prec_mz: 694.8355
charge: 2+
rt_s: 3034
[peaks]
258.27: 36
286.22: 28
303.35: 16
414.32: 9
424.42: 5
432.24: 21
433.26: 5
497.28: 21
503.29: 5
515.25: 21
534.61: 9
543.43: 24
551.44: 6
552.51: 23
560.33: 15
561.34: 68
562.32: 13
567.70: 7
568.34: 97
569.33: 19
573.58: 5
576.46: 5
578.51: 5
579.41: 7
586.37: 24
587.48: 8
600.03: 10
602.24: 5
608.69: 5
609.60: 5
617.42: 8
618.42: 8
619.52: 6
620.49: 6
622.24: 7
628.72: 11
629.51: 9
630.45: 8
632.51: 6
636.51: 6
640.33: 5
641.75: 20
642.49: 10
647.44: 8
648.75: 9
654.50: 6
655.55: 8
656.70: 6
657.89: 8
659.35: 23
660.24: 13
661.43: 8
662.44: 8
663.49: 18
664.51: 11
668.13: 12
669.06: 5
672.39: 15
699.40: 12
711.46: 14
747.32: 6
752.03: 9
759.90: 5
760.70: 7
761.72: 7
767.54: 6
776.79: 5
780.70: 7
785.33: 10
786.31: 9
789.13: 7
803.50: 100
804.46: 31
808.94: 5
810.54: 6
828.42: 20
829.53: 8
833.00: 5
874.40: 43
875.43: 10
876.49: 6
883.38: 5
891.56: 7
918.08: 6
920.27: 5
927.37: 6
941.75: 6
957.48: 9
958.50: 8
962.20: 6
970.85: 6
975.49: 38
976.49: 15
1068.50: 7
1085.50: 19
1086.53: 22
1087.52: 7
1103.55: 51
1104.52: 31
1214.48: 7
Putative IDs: {"[Carbamidomethyl]-DIQTALEEEQR": 0.80, "D[Carbamidomethyl]IQTALEEEQR": 0.10}
Neutral mass: 1387.656 Da
Ion assignments, taking the likeliest candidate:
303.35 → y2
432.24 → y3
561.34 → y4
803.50 → y6
874.40 → y7
975.49 → y8
1103.55 → y9
552.51 → y9²⁺
515.25 → b4
586.37 → b5
699.40 → b6
828.42 → b7
957.48 → b8
1086.53 → b9
1214.48 → b10
1085.50 → y9-H2O
497.28 → b4-H2O
568.34 → b5-H2O
1068.50 → b9-H2O
258.27 → a2
286.22 → b2 or y2-NH3
414.32 → b3 or y3-H2O
433.26 → y3 M+1
562.32 → y4 M+1
587.48 → b5 M+1
804.46 → y6 M+1
829.53 → b7 M+1
875.43 → y7 M+1
976.49 → y8 M+1
1087.52 → b9 M+1
1104.52 → y9 M+1

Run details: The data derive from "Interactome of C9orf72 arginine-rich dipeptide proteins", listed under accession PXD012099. The origin of the sample is Drosophila melanogaster. Experimental condition: material: brain (adult neurons); genotype: elavGS-driven polyPR (90-100 repeats) with GSTAP tag; treatment: bait: polyPR; extract: tandem affinity purification (GSTAP). Enzymatic digestion was performed using trypsin. Spectra were acquired by CID fragmentation; the instrument was LTQ Orbitrap Velos. Fragment masses are of low resolution, good to about 0.5 m/z.